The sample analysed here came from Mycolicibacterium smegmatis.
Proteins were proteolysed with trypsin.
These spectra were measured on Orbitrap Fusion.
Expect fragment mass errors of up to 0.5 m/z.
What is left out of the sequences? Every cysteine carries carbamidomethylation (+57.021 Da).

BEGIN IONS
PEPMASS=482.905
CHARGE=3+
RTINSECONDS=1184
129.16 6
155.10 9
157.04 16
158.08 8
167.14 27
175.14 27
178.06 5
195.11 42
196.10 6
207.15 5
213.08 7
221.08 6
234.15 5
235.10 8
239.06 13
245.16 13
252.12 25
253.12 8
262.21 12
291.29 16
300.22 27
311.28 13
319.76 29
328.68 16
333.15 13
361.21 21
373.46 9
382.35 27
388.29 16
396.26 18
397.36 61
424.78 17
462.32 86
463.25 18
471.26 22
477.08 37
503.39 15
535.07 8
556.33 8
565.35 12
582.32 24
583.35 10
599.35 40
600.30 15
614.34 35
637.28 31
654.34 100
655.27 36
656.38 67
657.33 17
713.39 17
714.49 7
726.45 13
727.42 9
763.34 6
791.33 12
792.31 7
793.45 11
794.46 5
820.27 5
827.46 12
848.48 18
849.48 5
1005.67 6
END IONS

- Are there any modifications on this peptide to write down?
  Modifications to report: none.

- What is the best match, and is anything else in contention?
  RPGMPDHGHTVSR [very high, 99%]

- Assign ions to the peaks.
  m/z 129.16: a1
m/z 157.04: y1-H2O
m/z 175.14: y1
m/z 245.16: y2-NH3
m/z 262.21: y2
m/z 300.22: y5^2+
m/z 311.28: b3
m/z 328.68: y6^2+
m/z 361.21: y3
m/z 396.26: b7^2+
m/z 397.36: y7^2+
m/z 424.78: b8^2+
m/z 462.32: y4
m/z 463.25: y4 13C
m/z 477.08: precursor-H2O^3+
m/z 503.39: y9^2+
m/z 582.32: y5-NH3
m/z 583.35: y5-NH3 13C
m/z 599.35: y5
m/z 600.30: y5 13C
m/z 637.28: b12^2+
m/z 654.34: b6
m/z 655.27: b6 13C
m/z 656.38: y6
m/z 657.33: y6 13C
m/z 791.33: b7
m/z 792.31: b7 13C
m/z 793.45: y7
m/z 794.46: y7 13C
m/z 848.48: b8
m/z 849.48: b8 13C
m/z 1005.67: y9

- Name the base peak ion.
  Peak m/z 654.34 -> b6: the first 6 residues (RPGMPD), charge 1+.

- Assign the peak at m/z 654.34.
  Peak at m/z 654.34, assigned b6: the first 6 residues (RPGMPD), charge 1+.

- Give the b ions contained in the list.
  b3, b6, b7, b8 and b12.

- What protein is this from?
  Geranylgeranyl reductase (MSMEI_0998, I7G7T9), residues 89 to 101.